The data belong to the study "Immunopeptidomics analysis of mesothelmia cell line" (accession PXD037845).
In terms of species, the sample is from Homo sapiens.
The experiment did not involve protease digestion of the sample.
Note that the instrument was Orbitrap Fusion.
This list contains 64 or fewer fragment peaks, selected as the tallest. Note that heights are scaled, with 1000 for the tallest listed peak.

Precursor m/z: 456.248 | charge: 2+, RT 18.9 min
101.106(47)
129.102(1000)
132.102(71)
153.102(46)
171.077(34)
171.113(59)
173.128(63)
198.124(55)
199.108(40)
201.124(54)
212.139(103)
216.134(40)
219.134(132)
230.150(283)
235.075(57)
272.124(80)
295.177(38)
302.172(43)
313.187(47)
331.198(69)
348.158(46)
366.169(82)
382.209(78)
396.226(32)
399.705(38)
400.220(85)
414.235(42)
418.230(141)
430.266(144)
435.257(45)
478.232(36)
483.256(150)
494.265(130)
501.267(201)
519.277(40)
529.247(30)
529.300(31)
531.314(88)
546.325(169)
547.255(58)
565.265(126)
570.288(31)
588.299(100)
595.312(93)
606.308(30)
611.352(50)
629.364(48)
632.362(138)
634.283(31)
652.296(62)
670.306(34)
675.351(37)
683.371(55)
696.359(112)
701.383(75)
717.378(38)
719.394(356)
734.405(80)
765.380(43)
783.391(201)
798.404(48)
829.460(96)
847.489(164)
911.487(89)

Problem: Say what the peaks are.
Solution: [(132.102, "y1+ +L"), (219.134, "y2+ +S"), (366.169, "y3+ +M[Oxidation]"), (494.265, "y4+ +K"), (595.312, "y5+ +T"), (696.359, "y6+ +T"), (783.391, "y7+ +S"), (216.134, "b2+ +KS"), (418.230, "b4+ +TT"), (546.325, "b5+ +K"), (201.124, "y2-H2O+"), (302.172, "y3-CH4SO+"), (348.158, "y3-H2O+"), (430.266, "y4-CH4SO+"), (531.314, "y5-CH4SO+"), (632.362, "y6-CH4SO+"), (719.394, "y7-CH4SO+"), (765.380, "y7-H2O+"), (198.124, "b2-H2O+"), (199.108, "b2-NH3+"), (400.220, "b4-H2O+"), (529.300, "b5-NH3+"), (629.364, "b6-CH4SO+"), (675.351, "b6-H2O+"), (101.106, "a1+"), (911.487, "p+"), (313.187, "internal TTK-H2O"), (331.198, "internal TTK"), (478.232, "internal TTKM[Oxidation]")]

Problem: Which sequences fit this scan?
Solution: KSTTKM[Oxidation]SL (confidence 99%)

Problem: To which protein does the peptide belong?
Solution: Chromatin target of PRMT1 protein (CHTOP, Q9Y3Y2), residues 12 to 19.

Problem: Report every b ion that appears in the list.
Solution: b2, b4 and b5.